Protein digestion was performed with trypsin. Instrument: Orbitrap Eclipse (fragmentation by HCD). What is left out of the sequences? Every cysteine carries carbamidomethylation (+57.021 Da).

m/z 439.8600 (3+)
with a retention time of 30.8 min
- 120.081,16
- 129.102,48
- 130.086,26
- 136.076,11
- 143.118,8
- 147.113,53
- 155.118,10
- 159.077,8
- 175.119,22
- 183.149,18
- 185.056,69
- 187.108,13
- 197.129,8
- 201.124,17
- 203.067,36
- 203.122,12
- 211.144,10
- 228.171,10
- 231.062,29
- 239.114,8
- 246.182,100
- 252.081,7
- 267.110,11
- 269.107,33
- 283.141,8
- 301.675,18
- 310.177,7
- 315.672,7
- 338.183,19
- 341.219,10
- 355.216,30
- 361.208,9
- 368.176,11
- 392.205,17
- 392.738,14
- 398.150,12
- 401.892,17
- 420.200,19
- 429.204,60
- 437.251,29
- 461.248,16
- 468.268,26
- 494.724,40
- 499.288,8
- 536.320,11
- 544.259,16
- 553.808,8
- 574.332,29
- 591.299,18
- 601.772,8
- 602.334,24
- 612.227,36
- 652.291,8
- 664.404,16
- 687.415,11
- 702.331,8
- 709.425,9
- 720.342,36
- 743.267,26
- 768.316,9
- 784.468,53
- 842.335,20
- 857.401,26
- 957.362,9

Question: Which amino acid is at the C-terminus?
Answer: Lysine [K].

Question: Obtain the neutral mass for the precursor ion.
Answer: In daltons, 1316.558, from (m/z − 1.00728) × 3.

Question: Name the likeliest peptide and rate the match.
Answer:
#1 DDVMHETEDVK [very high]

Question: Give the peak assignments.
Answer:
| m/z | ion |
|---|---|
| 147.113 | y1+ |
| 246.182 | y2+ |
| 361.208 | y3+ |
| 591.299 | y5+ |
| 720.342 | y6+ |
| 857.401 | y7+ |
| 429.204 | y7++ |
| 494.724 | y8++ |
| 544.259 | y9++ |
| 601.772 | y10++ |
| 231.062 | b2+ |
| 957.362 | b8+ |
| 129.102 | y1-H2O+ |
| 130.086 | y1-NH3+ |
| 228.171 | y2-H2O+ |
| 702.331 | y6-H2O+ |
| 420.200 | y7-H2O++ |
| 203.067 | a2+ |
| 368.176 | int. VMH |
| 398.150 | int. MHE |
Apparently also in the isolation window: LPANHPLLTGQR (3+), giving y1+ 175.119, b2+ 211.144, y4+ 461.248, y5+ 574.332, y6+ 687.415, y7+ 784.468